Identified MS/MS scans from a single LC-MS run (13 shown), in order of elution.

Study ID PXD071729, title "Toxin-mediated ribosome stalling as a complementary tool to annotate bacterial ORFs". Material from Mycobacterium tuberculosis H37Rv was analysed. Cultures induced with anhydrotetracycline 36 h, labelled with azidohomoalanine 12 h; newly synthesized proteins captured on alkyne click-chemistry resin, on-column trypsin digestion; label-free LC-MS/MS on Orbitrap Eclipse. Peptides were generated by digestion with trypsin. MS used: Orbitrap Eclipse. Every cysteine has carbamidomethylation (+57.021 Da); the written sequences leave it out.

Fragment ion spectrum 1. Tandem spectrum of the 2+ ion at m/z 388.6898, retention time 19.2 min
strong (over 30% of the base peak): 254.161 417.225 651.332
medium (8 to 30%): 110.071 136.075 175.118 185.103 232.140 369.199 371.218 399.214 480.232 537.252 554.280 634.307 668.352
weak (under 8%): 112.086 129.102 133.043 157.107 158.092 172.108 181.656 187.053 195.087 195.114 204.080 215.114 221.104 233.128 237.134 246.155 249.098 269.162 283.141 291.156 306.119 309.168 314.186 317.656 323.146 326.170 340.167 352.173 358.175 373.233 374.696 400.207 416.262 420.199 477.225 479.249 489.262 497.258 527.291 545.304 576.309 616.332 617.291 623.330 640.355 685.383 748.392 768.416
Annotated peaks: y1 175.118, y2 246.155, y4 416.262, y5 545.304, y6 616.332, y1-H2O 157.107, y1-NH3 158.092, y5-H2O 527.291, a1 133.043, a2 204.080, immonium R-NH3 112.086
First choice: CAEAVAR
ID confidence: 0.90
Probable second peptide in the scan: RPYPPGQHGR (3+), giving y2 232.140, b2 254.161, y3 369.199, b3 417.225, y4 497.258, y5 554.280, y6 651.332, b6 668.352

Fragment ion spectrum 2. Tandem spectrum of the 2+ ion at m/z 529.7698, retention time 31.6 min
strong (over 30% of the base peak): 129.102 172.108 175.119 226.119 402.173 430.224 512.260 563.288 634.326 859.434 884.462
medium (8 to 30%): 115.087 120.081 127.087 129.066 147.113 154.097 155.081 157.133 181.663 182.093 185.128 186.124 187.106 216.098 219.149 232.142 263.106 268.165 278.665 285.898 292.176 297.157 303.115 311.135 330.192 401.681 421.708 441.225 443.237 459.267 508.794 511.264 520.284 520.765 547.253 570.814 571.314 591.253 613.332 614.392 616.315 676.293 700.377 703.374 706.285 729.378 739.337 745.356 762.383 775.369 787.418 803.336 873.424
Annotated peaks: y1 147.113, y5 563.288, y6 634.326, y7 762.383, y8 859.434, y8^2 430.224, b3 297.157, y1-H2O 129.102, y6-H2O 616.315, y7-NH3 745.356, y8-NH3^2 421.708, b2-H2O 182.093, a2 172.108, precursor-H2O^2 520.765
First choice: QAPQAPSTMK
ID confidence: 0.99

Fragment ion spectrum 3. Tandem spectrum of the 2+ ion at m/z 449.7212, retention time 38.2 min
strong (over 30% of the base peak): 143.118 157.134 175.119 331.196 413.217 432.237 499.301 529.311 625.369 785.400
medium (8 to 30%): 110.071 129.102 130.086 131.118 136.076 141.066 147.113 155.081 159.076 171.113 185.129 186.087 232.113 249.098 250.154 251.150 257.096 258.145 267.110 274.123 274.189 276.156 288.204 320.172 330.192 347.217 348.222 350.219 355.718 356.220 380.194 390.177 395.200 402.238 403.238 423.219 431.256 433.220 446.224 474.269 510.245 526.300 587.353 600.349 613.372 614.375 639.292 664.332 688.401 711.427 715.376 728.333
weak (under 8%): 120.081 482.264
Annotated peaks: y1 147.113, y3 395.200, y6 728.333, b2 171.113, y1-H2O 129.102, y1-NH3 130.086, y3-CH4SO 331.196, y4-CH4SO 446.224, y5-H2O 639.292, y6-CH4SO 664.332, a2 143.118, immonium F 120.081
First choice: AVAFDTM(ox)K
ID confidence: 0.90

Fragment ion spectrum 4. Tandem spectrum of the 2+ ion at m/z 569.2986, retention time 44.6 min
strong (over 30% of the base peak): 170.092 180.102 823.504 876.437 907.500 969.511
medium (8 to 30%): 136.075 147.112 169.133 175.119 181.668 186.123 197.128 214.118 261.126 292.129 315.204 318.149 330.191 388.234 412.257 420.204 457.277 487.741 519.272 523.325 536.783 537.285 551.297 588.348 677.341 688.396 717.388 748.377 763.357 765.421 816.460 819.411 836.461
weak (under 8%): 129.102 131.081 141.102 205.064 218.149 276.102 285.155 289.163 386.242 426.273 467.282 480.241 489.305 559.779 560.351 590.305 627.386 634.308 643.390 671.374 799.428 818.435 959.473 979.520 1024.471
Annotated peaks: y1 147.112, y2 218.149, y5 489.305, y6 560.351, y7 688.396, y8 816.460, y9 979.520, y1-H2O 129.102, y7-NH3 671.374, y8-NH3 799.428, a2 131.081, immonium Y 136.075
First choice: SAYQQATGLAK
ID confidence: 0.90
Probable second peptide in the scan: IM(ox)GAASAVGMGR (2+), giving y1 175.119, b2 261.126, b3 318.149, y4 420.204, y5 519.272, y6 590.305, y7 677.341, y8 748.377, y9 819.411, y10 876.437

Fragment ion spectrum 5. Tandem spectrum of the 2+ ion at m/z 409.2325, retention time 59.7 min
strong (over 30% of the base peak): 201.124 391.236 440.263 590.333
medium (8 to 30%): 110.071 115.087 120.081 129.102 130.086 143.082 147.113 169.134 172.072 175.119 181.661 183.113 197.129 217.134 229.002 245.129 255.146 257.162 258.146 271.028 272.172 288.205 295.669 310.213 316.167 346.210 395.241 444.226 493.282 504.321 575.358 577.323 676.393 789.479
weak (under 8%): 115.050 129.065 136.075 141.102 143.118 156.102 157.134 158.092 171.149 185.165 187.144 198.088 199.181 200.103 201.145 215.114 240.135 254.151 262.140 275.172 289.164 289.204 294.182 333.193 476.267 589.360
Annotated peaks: y1 147.113, y2 294.182, y3 391.236, y4 504.321, y5 575.358, b2 115.050, b3 172.072, y1-H2O 129.102, y1-NH3 130.086, immonium F 120.081
First choice: GGGAALPFK
ID confidence: 0.90
Probable second peptide in the scan: AAVPVLVHPAPR (3+), giving b2 143.082, y1 175.119, y2 272.172, y4 440.263, y5 577.323, y6 676.393, y7 789.479

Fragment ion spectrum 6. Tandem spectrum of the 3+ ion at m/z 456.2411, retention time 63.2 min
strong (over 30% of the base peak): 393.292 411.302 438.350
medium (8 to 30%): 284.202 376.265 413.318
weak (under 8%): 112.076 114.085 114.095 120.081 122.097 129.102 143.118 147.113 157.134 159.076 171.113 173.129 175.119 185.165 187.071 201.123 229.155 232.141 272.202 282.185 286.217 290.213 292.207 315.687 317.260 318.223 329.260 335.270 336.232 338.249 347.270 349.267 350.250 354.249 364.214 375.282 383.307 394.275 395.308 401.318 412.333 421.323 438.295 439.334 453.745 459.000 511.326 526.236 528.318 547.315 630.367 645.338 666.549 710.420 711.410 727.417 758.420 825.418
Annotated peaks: y1 175.119, y2 232.141, y6 645.338, y7 758.420, a2 157.134
First choice: LADATHIAINDGR
ID confidence: 0.90

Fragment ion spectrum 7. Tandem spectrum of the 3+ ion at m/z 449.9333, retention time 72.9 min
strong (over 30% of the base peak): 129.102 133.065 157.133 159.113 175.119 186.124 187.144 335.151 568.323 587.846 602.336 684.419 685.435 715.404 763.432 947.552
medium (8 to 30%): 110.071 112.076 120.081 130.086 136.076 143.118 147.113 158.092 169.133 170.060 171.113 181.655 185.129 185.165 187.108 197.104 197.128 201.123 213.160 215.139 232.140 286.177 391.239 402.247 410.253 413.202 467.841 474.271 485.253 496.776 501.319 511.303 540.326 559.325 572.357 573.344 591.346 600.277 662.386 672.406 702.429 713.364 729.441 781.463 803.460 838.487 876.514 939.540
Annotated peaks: y1 147.113, y6 591.346, y7 662.386, y8 763.432, y9 876.514, y10 947.552, b2 187.108, y1-H2O 129.102, y1-NH3 130.086, a2 159.113, internal-TIA 286.177
First choice: SVTIALTATTGGKK
ID confidence: 0.99
Probable second peptide in the scan: GRPVTGPGNRPLK (3+), giving b4 410.253, b6 568.323, y6 684.419, y7 781.463, y8 838.487, y9 939.540

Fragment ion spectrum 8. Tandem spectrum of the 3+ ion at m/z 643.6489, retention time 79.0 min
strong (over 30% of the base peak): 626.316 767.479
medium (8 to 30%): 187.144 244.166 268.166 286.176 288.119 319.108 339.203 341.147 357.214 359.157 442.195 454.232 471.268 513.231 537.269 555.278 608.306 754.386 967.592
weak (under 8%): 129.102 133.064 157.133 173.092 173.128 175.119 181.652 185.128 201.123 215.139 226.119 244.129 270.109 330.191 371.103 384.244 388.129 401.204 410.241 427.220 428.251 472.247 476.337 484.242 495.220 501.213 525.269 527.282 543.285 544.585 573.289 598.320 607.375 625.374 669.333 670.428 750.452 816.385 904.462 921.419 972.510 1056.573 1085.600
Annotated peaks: y1 175.119, y4 471.268, y7 754.386, b2 173.092, b5 537.269, b9^2 495.220, b3-NH3 270.109
First choice: TANLHSAM(ox)FSVPADPAQR
ID confidence: 0.90

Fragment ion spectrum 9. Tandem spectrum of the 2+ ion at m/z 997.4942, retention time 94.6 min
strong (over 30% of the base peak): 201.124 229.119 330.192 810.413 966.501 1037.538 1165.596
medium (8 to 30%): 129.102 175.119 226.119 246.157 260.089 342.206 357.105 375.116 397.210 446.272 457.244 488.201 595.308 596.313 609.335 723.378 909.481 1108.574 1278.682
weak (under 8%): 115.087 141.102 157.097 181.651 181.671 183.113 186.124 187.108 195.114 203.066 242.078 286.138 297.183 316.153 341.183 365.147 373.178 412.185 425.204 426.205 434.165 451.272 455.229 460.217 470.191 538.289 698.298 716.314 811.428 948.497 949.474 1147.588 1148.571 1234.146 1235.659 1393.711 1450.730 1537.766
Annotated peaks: y1 175.119, y2 246.157, y4 446.272, y5 609.335, y6 723.378, y7 810.413, y8 909.481, y9 966.501, y10 1037.538, y11 1108.574, y12 1165.596, y13 1278.682, y14 1393.711, y15 1450.730, y16 1537.766, b2 229.119, b3 342.206, b7 716.314, y9-H2O 948.497, y9-NH3 949.474, y12-H2O 1147.588, y12-NH3 1148.571, b7-H2O 698.298, a2 201.124, internal-GV-CO 129.102, internal-GV 157.097, internal-VS 187.108, internal-DS 203.066, internal-DSG-H2O 242.078, internal-DSG 260.089, internal-GDI 286.138, internal-LDS 316.153, internal-SNY 365.147, internal-DSGD 375.116
First choice: DLLDSGDIGAAGVSNYSLAR
ID confidence: 0.99

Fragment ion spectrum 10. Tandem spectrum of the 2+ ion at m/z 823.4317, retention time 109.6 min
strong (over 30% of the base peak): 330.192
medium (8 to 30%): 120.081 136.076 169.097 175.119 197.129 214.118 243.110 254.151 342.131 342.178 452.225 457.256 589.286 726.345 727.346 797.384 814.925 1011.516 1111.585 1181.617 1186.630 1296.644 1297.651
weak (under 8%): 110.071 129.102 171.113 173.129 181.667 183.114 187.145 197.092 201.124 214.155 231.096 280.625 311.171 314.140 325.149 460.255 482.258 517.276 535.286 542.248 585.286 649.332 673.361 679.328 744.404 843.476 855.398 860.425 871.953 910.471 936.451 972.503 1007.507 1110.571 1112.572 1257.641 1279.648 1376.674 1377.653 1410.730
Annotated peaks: y1 175.119, y4 460.255, y5 589.286, y8 936.451, y12 1376.674, b10 1186.630, b11 1257.641, b10-NH3^2 585.286, precursor-NH3^2 814.925, immonium F 120.081
First choice: RIPTLEEFAEAVDR
ID confidence: 0.90
Probable second peptide in the scan: VNQIGTLTETLDAVTLAHHGGYR (3+), giving b2 214.118, b3 342.178, y4 452.225, y6 726.345, y7 797.384, y8 910.471, y9 1011.516, y11 1181.617, y12 1296.644

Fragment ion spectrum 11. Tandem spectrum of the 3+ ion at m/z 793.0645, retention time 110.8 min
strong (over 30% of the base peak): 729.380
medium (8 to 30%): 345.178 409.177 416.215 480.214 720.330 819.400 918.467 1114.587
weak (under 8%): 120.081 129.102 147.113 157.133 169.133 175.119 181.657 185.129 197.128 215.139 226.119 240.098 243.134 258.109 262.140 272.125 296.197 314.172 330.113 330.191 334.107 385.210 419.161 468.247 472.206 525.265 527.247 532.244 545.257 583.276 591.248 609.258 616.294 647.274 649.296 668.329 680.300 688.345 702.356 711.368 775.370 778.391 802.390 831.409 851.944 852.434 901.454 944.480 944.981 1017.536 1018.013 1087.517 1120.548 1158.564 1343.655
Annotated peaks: y1 175.119, y6 688.345, y7 802.390, y8 901.454, y10 1087.517, y11 1158.564, b8 831.409, b8^2 416.215, b10^2 525.265, b11 1120.548, immonium F 120.081
First choice: RASSPFGQFAAVADAVNPAVMDR
ID confidence: 0.90

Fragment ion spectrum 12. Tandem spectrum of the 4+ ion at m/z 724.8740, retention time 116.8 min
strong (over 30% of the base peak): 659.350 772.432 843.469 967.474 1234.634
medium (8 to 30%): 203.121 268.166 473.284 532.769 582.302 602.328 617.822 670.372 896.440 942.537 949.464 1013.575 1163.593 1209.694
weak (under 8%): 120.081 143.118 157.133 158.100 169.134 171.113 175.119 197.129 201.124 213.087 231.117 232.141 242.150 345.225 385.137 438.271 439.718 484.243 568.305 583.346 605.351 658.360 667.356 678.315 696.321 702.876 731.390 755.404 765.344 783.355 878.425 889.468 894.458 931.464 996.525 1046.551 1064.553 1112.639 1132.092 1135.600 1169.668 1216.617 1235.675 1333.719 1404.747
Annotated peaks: y1 175.119, y6 670.372, y8 894.458, y10 1064.553, y11 1135.600, y11^2 568.305, y13 1333.719, y26^3 889.468, b2 231.117, y10-H2O 1046.551, y13-H2O^2 658.360, a2 203.121, immonium F 120.081
First choice: MVEAGFATVEDVDKAVVAGLSHPMGPLR
ID confidence: 0.90

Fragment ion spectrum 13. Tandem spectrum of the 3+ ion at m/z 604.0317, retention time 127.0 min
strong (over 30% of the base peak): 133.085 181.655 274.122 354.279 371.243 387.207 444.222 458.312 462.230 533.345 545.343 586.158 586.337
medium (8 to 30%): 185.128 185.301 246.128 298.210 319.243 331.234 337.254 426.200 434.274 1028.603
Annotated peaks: y4 458.312, y5 545.343, y10 1028.603, b2 185.128, b3 298.210
First choice: IAIIGGGSIGEALLSGLLR
ID confidence: 0.90